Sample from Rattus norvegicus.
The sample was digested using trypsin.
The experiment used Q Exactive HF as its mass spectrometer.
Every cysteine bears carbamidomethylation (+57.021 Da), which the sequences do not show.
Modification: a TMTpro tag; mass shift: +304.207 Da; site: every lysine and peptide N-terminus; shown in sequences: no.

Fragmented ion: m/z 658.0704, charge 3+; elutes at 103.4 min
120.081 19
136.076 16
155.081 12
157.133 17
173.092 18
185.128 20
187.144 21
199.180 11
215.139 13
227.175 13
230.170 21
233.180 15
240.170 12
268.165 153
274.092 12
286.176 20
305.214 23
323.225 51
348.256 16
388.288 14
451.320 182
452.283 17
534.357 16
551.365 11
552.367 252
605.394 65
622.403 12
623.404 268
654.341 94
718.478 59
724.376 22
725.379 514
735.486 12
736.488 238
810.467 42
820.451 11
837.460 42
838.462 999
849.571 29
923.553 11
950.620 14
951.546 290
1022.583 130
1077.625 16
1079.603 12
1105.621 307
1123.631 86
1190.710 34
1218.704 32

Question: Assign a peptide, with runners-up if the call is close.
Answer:
1) FSDAILATILATK: 0.99

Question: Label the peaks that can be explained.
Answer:
imm F: 120.081
int AT-18: 155.081
int AI-28: 157.133
int AT: 173.092
int AI: 185.128
int TI-28: 187.144
int IL-28: 199.180
int TI: 215.139
int IL: 227.175
int LAT-18: 268.165
int LAT: 286.176
tag ion: 305.214
y1: 451.320
b1: 452.283
y2-18: 534.357
y2: 552.367
y3-18: 605.394
y3: 623.404
b3: 654.341
y4-18: 718.478
b4: 725.379
y4: 736.488
a5: 810.467
b5-18: 820.451
b5: 838.462
y5: 849.571
a6: 923.553
y6: 950.620
b6: 951.546
b7: 1022.583
b8-18: 1105.621
b8: 1123.631
b9-18: 1218.704

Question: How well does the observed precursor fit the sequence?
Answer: We calculate m/z 658.0707, so the error is -0.4 ppm.

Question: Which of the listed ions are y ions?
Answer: y1, y2, y3, y4, y5 and y6.

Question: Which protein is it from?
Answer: GATOR complex protein NPRL3 (Nprl3, A0A8I6AV56), residues 77 to 89.